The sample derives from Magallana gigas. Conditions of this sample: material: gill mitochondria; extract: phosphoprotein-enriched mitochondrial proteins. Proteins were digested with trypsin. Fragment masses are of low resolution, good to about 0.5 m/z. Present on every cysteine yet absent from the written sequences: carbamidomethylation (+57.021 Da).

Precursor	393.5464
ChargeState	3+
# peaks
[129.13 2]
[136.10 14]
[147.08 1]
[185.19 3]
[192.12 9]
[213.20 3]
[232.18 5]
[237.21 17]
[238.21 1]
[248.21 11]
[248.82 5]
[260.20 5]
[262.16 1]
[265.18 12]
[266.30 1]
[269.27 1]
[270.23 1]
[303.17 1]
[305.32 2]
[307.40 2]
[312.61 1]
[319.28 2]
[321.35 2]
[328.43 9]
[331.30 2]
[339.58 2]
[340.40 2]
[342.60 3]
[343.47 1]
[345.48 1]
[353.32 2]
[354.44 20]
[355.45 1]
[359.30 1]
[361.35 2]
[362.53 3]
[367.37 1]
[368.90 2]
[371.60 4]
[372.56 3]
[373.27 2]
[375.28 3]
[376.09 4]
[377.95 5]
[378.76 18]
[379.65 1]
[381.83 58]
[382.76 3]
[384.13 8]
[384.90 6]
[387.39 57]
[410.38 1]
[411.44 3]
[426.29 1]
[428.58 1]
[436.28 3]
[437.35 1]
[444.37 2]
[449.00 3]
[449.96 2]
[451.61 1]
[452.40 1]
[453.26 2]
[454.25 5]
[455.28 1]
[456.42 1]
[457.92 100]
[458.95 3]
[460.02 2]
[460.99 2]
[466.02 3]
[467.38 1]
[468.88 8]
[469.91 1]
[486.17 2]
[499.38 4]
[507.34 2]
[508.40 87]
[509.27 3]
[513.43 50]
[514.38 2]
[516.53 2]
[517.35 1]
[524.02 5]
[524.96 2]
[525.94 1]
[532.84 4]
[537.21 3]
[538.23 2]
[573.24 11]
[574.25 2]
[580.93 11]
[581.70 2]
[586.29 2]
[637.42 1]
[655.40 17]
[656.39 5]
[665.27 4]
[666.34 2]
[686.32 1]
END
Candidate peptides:
- YTCVPVKPSK: near certain
Mods: only the fixed ones; Theoretical neutral mass: 1177.6165 Da; Cleavages seen: 4 of 9
Annotated peaks: 331.30 is y3 +PSK | 655.40 is y6 +PVK | 328.43 is y6^2 | 457.92 is y8^2 +CV | 508.40 is y9^2 +T | 265.18 is b2 +YT | 237.21 is a2 | 387.39 is p-H2O^3 | 136.10 is immonium Y | 656.39 is y6 isotope